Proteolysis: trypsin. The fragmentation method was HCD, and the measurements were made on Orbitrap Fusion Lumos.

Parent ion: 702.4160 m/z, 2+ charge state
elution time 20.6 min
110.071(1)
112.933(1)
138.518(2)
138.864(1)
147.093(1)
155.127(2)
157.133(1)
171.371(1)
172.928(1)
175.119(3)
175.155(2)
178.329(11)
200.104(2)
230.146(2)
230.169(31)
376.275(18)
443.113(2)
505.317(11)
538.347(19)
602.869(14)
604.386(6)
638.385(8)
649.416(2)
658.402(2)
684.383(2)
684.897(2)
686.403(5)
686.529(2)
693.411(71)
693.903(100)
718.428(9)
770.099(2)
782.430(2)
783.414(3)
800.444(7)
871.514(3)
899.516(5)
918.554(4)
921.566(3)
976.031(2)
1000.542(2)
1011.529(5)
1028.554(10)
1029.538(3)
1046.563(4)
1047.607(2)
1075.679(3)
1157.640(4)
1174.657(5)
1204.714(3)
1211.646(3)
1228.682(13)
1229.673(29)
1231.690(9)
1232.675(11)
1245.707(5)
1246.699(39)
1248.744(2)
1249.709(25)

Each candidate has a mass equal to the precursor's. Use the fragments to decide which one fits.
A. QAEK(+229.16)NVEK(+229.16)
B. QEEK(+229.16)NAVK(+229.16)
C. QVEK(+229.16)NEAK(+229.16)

A, peptide QAEK(+229.16)NVEK(+229.16). Matched b and y ions per candidate: 13 for A, 3 for B and 3 for C.

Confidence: 99%
Annotation: 200.104 b2 | 230.169 tag ion | 376.275 y1 | 505.317 y2 | 538.347 y5++ | 602.869 y6++ | 604.386 y3 | 638.385 y7++ | 686.403 b4 | 693.411 parent-H2O++ | 693.903 parent-NH3++ | 718.428 y4 | 782.430 b5-H2O | 783.414 b5-NH3 | 800.444 b5 | 871.514 a6 | 899.516 b6 | 1011.529 b7-NH3 | 1028.554 b7 | 1075.679 y5